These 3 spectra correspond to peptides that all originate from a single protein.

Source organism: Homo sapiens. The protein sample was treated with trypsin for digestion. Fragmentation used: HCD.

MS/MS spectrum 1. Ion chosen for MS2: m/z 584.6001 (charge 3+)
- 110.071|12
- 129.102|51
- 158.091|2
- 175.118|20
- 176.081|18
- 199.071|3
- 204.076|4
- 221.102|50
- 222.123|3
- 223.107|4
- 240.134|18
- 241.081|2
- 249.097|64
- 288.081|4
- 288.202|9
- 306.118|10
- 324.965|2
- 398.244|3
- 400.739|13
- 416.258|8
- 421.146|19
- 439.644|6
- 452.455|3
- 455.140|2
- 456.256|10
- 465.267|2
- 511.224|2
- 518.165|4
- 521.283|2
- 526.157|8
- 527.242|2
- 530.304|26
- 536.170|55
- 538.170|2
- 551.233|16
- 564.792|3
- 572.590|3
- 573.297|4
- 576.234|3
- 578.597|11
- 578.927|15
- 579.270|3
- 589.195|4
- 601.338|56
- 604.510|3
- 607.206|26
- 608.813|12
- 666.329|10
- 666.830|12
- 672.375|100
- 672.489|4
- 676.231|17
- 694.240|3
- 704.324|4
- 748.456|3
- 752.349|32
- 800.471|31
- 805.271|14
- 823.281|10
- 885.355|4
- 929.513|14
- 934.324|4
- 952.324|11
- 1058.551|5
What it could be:
1. (pyro)-QHGDDASEEKAANQIR (99%)
Peak assignments:
- 110.071|12 [immonium H]
- 129.102|51 [?]
- 158.091|2 [y1-17]
- 175.118|20 [y1]
- 176.081|18 [?]
- 199.071|3 [?]
- 204.076|4 [?]
- 221.102|50 [a2]
- 222.123|3 [?]
- 223.107|4 [?]
- 240.134|18 [?]
- 241.081|2 [?]
- 249.097|64 [b2]
- 288.081|4 [internal GDD]
- 288.202|9 [y2]
- 306.118|10 [b3]
- 324.965|2 [?]
- 398.244|3 [?]
- 400.739|13 [y7^2+]
- 416.258|8 [y3]
- 421.146|19 [b4]
- 439.644|6 [?]
- 452.455|3 [?]
- 455.140|2 [?]
- 456.256|10 [y8-18^2+]
- 465.267|2 [?]
- 511.224|2 [?]
- 518.165|4 [b5-18]
- 521.283|2 [?]
- 526.157|8 [?]
- 527.242|2 [?]
- 530.304|26 [y4]
- 536.170|55 [b5]
- 538.170|2 [?]
- 551.233|16 [?]
- 564.792|3 [?]
- 572.590|3 [?]
- 573.297|4 [y10^2+]
- 576.234|3 [b11^2+]
- 578.597|11 [precursor-18^3+]
- 578.927|15 [precursor-17^3+]
- 579.270|3 [?]
- 589.195|4 [b6-18]
- 601.338|56 [y5]
- 604.510|3 [?]
- 607.206|26 [b6]
- 608.813|12 [y11^2+]
- 666.329|10 [y12^2+]
- 666.830|12 [y12^2+ M+1]
- 672.375|100 [y6]
- 672.489|4 [?]
- 676.231|17 [b7-18]
- 694.240|3 [b7]
- 704.324|4 [?]
- 748.456|3 [?]
- 752.349|32 [y14^2+]
- 800.471|31 [y7]
- 805.271|14 [b8-18]
- 823.281|10 [b8]
- 885.355|4 [?]
- 929.513|14 [y8]
- 934.324|4 [?]
- 952.324|11 [b9]
- 1058.551|5 [y9]

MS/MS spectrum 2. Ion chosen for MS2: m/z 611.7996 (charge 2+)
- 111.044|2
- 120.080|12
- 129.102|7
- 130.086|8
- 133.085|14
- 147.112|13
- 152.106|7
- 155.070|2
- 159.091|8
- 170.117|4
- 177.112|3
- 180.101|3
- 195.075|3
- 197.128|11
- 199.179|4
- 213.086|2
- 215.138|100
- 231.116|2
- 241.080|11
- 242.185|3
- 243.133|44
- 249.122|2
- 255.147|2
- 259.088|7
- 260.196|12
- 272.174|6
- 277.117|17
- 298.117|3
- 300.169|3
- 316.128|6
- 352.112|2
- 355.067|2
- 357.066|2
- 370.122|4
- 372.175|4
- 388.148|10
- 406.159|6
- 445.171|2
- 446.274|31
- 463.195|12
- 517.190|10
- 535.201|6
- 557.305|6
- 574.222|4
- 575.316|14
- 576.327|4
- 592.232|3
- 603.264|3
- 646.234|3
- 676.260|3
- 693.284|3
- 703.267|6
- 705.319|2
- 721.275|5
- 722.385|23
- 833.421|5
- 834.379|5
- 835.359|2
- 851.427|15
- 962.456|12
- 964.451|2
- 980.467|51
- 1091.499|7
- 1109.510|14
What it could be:
1. LEEEFEWLK (99%)
Peak assignments:
- 111.044|2 [?]
- 120.080|12 [immonium F]
- 129.102|7 [y1-18]
- 130.086|8 [y1-17]
- 133.085|14 [?]
- 147.112|13 [y1]
- 152.106|7 [?]
- 155.070|2 [?]
- 159.091|8 [immonium W]
- 170.117|4 [?]
- 177.112|3 [?]
- 180.101|3 [?]
- 195.075|3 [?]
- 197.128|11 [?]
- 199.179|4 [?]
- 213.086|2 [?]
- 215.138|100 [a2]
- 231.116|2 [?]
- 241.080|11 [?]
- 242.185|3 [y2-18]
- 243.133|44 [b2]
- 249.122|2 [internal EF-28]
- 255.147|2 [?]
- 259.088|7 [?]
- 260.196|12 [y2]
- 272.174|6 [internal WL-28]
- 277.117|17 [internal EF]
- 298.117|3 [internal EW-18]
- 300.169|3 [internal WL]
- 316.128|6 [internal EW]
- 352.112|2 [?]
- 355.067|2 [?]
- 357.066|2 [?]
- 370.122|4 [?]
- 372.175|4 [b3]
- 388.148|10 [internal EEF-18]
- 406.159|6 [internal EEF]
- 445.171|2 [?]
- 446.274|31 [y3]
- 463.195|12 [internal FEW]
- 517.190|10 [?]
- 535.201|6 [internal EEEF]
- 557.305|6 [y4-18]
- 574.222|4 [?]
- 575.316|14 [y4]
- 576.327|4 [?]
- 592.232|3 [?]
- 603.264|3 [?]
- 646.234|3 [?]
- 676.260|3 [?]
- 693.284|3 [?]
- 703.267|6 [?]
- 705.319|2 [?]
- 721.275|5 [?]
- 722.385|23 [y5]
- 833.421|5 [y6-18]
- 834.379|5 [?]
- 835.359|2 [?]
- 851.427|15 [y6]
- 962.456|12 [y7-18]
- 964.451|2 [?]
- 980.467|51 [y7]
- 1091.499|7 [y8-18]
- 1109.510|14 [y8]

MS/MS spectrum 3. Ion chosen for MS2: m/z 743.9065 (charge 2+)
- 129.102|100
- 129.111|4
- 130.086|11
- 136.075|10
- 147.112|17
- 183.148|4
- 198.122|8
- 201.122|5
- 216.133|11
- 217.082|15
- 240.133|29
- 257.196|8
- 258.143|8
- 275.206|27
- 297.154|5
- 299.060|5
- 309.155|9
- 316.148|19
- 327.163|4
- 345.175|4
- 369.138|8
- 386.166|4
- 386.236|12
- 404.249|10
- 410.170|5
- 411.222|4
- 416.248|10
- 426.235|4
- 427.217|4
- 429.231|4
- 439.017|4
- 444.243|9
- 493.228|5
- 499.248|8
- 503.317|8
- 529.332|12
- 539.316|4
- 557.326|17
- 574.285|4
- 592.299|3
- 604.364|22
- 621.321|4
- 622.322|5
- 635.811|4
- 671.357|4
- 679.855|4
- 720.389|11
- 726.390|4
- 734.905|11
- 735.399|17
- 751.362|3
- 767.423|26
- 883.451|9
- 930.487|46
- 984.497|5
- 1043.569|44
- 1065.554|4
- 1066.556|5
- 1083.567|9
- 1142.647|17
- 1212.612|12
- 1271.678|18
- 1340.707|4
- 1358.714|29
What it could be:
1. KSEVLYYTVEKK (99%)
Peak assignments:
- 129.102|100 [y1-18]
- 129.111|4 [?]
- 130.086|11 [y1-17]
- 136.075|10 [immonium Y]
- 147.112|17 [y1]
- 183.148|4 [?]
- 198.122|8 [b2-18]
- 201.122|5 [internal TV]
- 216.133|11 [b2]
- 217.082|15 [internal SE]
- 240.133|29 [internal EK-18]
- 257.196|8 [y2-18]
- 258.143|8 [internal EK]
- 275.206|27 [y2]
- 297.154|5 [?]
- 299.060|5 [?]
- 309.155|9 [?]
- 316.148|19 [internal SEV]
- 327.163|4 [b3-18]
- 345.175|4 [b3]
- 369.138|8 [?]
- 386.166|4 [?]
- 386.236|12 [y3-18]
- 404.249|10 [y3]
- 410.170|5 [?]
- 411.222|4 [?]
- 416.248|10 [a4]
- 426.235|4 [b4-18]
- 427.217|4 [b4-17]
- 429.231|4 [internal SEVL]
- 439.017|4 [?]
- 444.243|9 [b4]
- 493.228|5 [internal YTVE]
- 499.248|8 [?]
- 503.317|8 [y4]
- 529.332|12 [a5]
- 539.316|4 [b5-18]
- 557.326|17 [b5]
- 574.285|4 [?]
- 592.299|3 [?]
- 604.364|22 [y5]
- 621.321|4 [?]
- 622.322|5 [?]
- 635.811|4 [?]
- 671.357|4 [?]
- 679.855|4 [y11^2+]
- 720.389|11 [b6]
- 726.390|4 [?]
- 734.905|11 [precursor-18^2+]
- 735.399|17 [precursor-17^2+]
- 751.362|3 [?]
- 767.423|26 [y6]
- 883.451|9 [b7]
- 930.487|46 [y7]
- 984.497|5 [b8]
- 1043.569|44 [y8]
- 1065.554|4 [b9-18]
- 1066.556|5 [b9-18 M+1]
- 1083.567|9 [b9]
- 1142.647|17 [y9]
- 1212.612|12 [b10]
- 1271.678|18 [y10]
- 1340.707|4 [b11]
- 1358.714|29 [y11]

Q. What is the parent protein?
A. Inositol hexakisphosphate kinase 2 (IP6K2, Q9UHH9).

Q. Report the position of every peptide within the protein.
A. LEEEFEWLK (146-154), KSEVLYYTVEKK (155-166), QHGDDASEEKAANQIR (227-242).

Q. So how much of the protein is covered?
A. In residues: 37 of 426, or 9%.